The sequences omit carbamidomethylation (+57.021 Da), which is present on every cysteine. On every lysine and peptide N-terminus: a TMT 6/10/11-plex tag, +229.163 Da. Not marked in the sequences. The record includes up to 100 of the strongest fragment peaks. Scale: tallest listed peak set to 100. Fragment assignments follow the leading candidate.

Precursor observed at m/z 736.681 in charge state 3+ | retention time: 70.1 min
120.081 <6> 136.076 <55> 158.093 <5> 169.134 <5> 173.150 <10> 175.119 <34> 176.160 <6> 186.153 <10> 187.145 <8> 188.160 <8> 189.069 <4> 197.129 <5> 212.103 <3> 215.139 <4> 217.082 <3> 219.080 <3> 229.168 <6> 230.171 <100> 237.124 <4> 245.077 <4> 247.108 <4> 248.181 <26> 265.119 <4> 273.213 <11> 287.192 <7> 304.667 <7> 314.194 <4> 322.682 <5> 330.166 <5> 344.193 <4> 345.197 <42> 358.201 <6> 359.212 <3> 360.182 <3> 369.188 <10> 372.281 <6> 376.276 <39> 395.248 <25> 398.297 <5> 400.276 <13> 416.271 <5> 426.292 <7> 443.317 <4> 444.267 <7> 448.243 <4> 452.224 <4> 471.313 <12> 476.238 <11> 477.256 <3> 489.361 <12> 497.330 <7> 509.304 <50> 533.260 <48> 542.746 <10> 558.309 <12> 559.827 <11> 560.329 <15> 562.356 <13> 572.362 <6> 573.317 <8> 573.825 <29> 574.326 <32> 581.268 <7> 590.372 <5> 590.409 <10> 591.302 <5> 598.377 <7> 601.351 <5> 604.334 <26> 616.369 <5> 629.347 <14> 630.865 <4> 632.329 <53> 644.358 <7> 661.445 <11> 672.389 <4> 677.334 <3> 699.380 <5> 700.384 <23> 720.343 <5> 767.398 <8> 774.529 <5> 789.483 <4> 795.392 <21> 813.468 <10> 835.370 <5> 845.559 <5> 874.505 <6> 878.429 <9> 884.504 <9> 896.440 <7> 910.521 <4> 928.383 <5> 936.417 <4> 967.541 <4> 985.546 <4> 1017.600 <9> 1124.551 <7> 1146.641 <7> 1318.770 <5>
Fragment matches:
175.119 y(1) +R
304.667 y(4)++ +NYR
369.188 y(5)++ +E
542.746 y(8)++ +MTD
345.197 b(1) +D
476.238 b(2) +M
533.260 b(3) +G
632.329 b(4) +V
795.392 b(5) +Y
896.440 b(6) +T
1124.551 b(8) +LD
158.093 y(1)-NH3
314.194 y(2)-NH3
477.256 y(3)-NH3
591.302 y(4)-NH3
720.343 y(5)-NH3
360.182 y(5)-H2O++
835.370 y(6)-NH3
936.417 y(7)-NH3
878.429 b(6)-H2O
448.243 a(2)
604.334 a(4)
767.398 a(5)
330.166 int TLD
136.076 Imm-Y
230.171 intact tag
Peptide candidates:
- DMGVYTLDMTDENYRR [confident]
Mods: only the fixed ones
Calculated monoisotopic mass: 2207.0190 Da
Explained intensity: 43%
Bond coverage: 10 of 15
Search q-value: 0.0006
Source protein: Cell adhesion molecule CEACAM1 (Ceacam1, P31809)
Order not fixed by the main ion series: L7-D8, M9-D11, N13-R15

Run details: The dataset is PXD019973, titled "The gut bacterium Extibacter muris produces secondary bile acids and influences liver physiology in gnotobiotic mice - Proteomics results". Sample source (organism): Mus musculus. The sample: material: liver. The peptides result from digestion with trypsin. Instrument | Q Exactive HF.